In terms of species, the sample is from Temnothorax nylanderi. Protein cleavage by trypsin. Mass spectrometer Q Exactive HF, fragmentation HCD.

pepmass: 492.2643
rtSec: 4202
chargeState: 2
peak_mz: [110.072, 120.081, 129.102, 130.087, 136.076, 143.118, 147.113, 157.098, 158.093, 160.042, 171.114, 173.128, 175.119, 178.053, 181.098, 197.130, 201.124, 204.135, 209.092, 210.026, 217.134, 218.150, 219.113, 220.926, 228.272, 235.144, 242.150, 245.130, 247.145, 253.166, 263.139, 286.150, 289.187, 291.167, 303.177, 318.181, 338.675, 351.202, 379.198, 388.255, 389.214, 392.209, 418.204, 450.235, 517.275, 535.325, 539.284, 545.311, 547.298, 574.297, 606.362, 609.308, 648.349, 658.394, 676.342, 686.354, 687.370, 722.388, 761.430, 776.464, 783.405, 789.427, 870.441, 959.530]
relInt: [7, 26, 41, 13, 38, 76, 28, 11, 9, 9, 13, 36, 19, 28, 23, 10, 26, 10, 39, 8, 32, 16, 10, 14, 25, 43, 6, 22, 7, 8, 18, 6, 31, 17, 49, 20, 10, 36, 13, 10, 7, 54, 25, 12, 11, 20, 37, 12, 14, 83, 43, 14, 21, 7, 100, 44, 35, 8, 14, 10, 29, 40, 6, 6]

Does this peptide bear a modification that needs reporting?
Modifications to report: none.

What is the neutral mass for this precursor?
With 1.00728 as the proton mass, (m/z − 1.00728) × 2 = 982.514 Da.

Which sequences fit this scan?
#1 LSPFFTSGK 0.99

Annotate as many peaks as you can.
ion	m/z
immonium F	120.081
y1-H2O	129.102
y1-NH3	130.087
y1	147.113
a2	173.128
b2	201.124
y2	204.135
y3	291.167
y5	539.284
y6	686.354
y7	783.405
y8	870.441